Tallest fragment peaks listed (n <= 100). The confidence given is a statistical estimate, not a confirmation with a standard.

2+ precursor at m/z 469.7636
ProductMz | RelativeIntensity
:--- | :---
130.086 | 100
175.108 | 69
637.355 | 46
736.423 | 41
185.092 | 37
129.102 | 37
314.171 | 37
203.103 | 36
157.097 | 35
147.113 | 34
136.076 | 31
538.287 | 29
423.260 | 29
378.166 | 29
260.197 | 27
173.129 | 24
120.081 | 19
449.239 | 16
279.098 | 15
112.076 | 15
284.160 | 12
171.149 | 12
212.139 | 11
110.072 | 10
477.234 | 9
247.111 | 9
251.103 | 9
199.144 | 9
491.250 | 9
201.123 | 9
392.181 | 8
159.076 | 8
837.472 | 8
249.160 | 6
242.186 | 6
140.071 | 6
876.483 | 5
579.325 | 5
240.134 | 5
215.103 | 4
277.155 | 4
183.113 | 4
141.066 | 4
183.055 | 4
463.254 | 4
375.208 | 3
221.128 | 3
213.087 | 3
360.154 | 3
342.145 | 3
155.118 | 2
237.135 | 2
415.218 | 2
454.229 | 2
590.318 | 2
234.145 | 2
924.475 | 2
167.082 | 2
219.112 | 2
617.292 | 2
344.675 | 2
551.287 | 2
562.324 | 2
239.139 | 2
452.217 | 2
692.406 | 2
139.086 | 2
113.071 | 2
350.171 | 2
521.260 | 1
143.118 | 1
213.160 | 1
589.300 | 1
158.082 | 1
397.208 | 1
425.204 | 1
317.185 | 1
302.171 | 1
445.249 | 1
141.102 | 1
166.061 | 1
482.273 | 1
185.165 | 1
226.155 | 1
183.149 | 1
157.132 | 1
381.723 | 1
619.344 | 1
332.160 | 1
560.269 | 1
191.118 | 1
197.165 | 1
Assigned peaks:
- y1 +K, 147.113
- y2 +L, 260.197
- y3 +Y, 423.260
- y4 +D, 538.287
- y5 +V, 637.355
- y6 +V, 736.423
- y7 +T, 837.472
- b2 +TT, 203.103
- b3 +V, 302.171
- y1-H2O, 129.102
- y1-NH3, 130.086
- y2-H2O, 242.186
- y4-NH3, 521.260
- y5-H2O, 619.344
- b2-H2O, 185.092
- b3-H2O, 284.160
- a2, 175.108
- int(VV-CO), 171.149
- int(TV-CO), 173.129
- int(TV-H2O), 183.113
- int(VV), 199.144
- int(TV), 201.123
- int(VD), 215.103
- int(YL-CO), 249.160
- int(DY-CO), 251.103
- int(YL), 277.155
- int(DY), 279.098
- int(VVD), 314.171
- int(VDY), 378.166
- int(DYL), 392.181
- int(TVVD), 415.218
- int(VVDY), 477.234
- int(VDYL), 491.250
- imm Y, 136.076
Interpretation: TTVVDYLK (confidence 0.99)
Formula: C43H71N9O14
Monoisotopic mass: 937.5120 Da
Precursor mass error: +0.6 ppm
Explained intensity: 76%
Bonds covered: 7 of 7

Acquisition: Species listed for the study: Spodoptera frugiperda and Trichoplusia ni. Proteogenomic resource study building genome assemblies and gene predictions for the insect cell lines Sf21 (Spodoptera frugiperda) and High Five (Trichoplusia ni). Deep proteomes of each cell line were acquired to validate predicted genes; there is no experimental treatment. The sample: strain: Sf21; material: cells; extract: tryptic peptides, high pH reversed-phase prefractionated; method: MaxQuant Andromeda peak list, HCD FTMS. The peptides come from proteins digested with trypsin. Peaks come from MaxQuant's processed lists, in which most multiply charged fragments are given as 1+.